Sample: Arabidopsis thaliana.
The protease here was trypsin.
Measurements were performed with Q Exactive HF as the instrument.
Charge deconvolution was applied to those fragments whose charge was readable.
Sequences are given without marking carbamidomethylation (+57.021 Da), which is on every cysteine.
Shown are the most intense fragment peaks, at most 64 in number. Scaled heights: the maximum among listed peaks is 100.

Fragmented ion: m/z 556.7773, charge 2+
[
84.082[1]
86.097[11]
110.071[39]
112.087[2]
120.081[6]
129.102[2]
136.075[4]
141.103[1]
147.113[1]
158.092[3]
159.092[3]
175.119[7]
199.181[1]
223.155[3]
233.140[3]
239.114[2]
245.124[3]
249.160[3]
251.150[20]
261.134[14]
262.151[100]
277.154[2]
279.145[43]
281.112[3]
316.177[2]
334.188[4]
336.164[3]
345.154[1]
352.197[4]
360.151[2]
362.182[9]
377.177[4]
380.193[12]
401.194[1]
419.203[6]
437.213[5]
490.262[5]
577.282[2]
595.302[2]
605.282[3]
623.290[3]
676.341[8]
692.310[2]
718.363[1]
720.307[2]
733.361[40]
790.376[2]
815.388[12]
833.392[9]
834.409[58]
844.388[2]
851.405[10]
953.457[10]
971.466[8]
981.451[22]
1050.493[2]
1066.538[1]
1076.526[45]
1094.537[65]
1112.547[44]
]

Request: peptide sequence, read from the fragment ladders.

The precursor m/z of 556.7773 at charge 2+ translates to a neutral mass of 1111.540 Da.

The y ions, taken from the C-terminus, build up from water plus a proton (19.018):
y1 175.119: +156.101 = R
y2 262.151: +87.032 = S
y3 377.177: +115.026 = D
y4 490.262: +113.085 = L/I
y5 676.341: +186.079 = W
y6 733.361: +57.020 = G
y7 834.409: +101.048 = T
y8 971.466: +137.057 = H
MH+ minus the last y ion: 141.08 = L/I with the terminal +27.99

Series: b; read from: N-terminus; start: a proton (1.007):
b 279.145: +278.138 = a stretch that the mass alone does not identify
b 380.193: +101.048 = T
b 437.213: +57.020 = G
b 623.290: +186.077 = W
b 851.405: +228.115 = possibly D + L/I, or E + V (order not shown)
Taking water and the last b ion from MH+ leaves 243.13 = possibly D + K, or R + S (order not shown)

It matches [Formyl]-IHTGWLDSR, which is 1111.541 Da by calculation. Telling L from I takes more than these masses.

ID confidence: highly likely, 90%
Assigned peaks: 175.119 (y1+); 262.151 (y2+); 377.177 (y3+); 490.262 (y4+); 676.341 (y5+); 733.361 (y6+); 834.409 (y7+); 971.466 (y8+); 279.145 (b2+); 380.193 (b3+); 437.213 (b4+); 623.290 (b5+); 851.405 (b7+); 158.092 (y1-NH3+); 245.124 (y2-NH3+); 360.151 (y3-NH3+); 953.457 (y8-H2O+); 261.134 (b2-H2O+); 362.182 (b3-H2O+); 419.203 (b4-H2O+); 605.282 (b5-H2O+); 718.363 (b6-H2O+); 833.392 (b7-H2O+); 251.150 (a2+); 352.197 (a3+); 1112.547 (parent+); 239.114 (HT internal); 345.154 (TGW internal); 86.097 (immonium L/I); 110.071 (immonium H); 112.087 (immonium R-NH3); 159.092 (immonium W)